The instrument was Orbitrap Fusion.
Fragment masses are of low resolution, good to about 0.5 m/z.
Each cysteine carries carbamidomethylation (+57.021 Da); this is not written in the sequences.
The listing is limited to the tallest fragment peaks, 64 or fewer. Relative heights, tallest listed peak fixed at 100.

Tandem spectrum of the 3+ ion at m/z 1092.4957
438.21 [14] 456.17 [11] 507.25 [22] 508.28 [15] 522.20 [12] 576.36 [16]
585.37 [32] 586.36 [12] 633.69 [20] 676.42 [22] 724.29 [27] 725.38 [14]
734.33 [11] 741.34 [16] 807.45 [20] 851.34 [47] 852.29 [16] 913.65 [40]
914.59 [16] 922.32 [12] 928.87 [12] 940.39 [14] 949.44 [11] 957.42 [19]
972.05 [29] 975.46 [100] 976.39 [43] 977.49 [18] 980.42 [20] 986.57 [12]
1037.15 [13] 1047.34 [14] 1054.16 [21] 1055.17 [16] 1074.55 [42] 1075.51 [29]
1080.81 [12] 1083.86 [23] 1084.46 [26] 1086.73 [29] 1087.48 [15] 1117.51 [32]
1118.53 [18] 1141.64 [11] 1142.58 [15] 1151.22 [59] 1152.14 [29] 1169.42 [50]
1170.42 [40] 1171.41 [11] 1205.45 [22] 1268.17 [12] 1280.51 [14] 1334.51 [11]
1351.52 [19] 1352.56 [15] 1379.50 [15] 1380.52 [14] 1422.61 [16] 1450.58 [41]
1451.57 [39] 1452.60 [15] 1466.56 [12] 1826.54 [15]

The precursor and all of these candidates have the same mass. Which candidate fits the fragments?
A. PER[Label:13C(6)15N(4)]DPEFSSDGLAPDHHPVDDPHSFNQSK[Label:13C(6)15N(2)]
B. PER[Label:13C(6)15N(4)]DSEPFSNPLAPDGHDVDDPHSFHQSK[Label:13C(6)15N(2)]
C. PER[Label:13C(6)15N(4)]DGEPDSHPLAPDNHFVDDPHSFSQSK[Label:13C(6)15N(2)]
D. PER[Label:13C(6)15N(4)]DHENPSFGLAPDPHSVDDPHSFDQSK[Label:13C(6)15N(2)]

Option B, PER[Label:13C(6)15N(4)]DSEPFSNPLAPDGHDVDDPHSFHQSK[Label:13C(6)15N(2)].

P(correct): 99%
Peak labels: 507.25 -> y4, 741.34 -> y6, 975.46 -> y8, 1205.45 -> y10, 807.45 -> y14++, 913.65 -> y16++, 1054.16 -> y19++, 724.29 -> b6, 1169.42 -> b10, 585.37 -> b10++, 633.69 -> b11++, 1379.50 -> b12, 1450.58 -> b13, 928.87 -> b17++, 986.57 -> b18++, 1151.22 -> b21++, 1268.17 -> b23++, 957.42 -> y8-H2O, 1084.46 -> b20-H2O++, 1422.61 -> a13, 851.34 -> y23+++ or b16-H2O++, 1086.73 -> prec-H2O+++, 725.38 -> b6 M+1, 976.39 -> y8 M+1, 1170.42 -> b10 M+1, 1380.52 -> b12 M+1, 1451.57 -> b13 M+1